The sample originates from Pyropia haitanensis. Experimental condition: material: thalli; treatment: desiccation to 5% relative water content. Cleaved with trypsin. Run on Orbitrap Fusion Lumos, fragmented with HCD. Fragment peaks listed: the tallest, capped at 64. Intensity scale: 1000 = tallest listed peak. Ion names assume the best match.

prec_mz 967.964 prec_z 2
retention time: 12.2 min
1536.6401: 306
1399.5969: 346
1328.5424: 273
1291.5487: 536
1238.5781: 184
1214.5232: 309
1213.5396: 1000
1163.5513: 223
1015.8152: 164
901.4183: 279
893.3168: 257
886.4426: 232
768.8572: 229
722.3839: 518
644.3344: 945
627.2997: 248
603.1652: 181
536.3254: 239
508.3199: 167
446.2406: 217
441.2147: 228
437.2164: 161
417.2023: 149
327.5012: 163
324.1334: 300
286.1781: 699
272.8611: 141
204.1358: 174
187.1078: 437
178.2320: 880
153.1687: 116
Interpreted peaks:
m/z 204.1358: y(2)
m/z 446.2406: y(5)
m/z 644.3344: y(7)
m/z 886.4426: y(10)
m/z 1213.5396: y(13)
m/z 1399.5969: y(15)
m/z 1536.6401: y(16)
m/z 187.1078: b(2)
m/z 286.1781: b(3)
m/z 536.3254: b(5)
m/z 722.3839: b(7)
m/z 1163.5513: b(12)
m/z 627.2997: y(7)-NH3
m/z 324.1334: internal-HAD
m/z 437.2164: internal-IHAD
Proposed peptides:
- SVVIHADPDDGGQPTGNAGK [0.99]
Modified residues: none
Formula: C80H127N25O31
Bond coverage: 10 of 19
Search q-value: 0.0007
Residues whose order the peaks leave open: S1-V2, A6-D7, P8-D10, P14-T15, G16-A18, G19-K20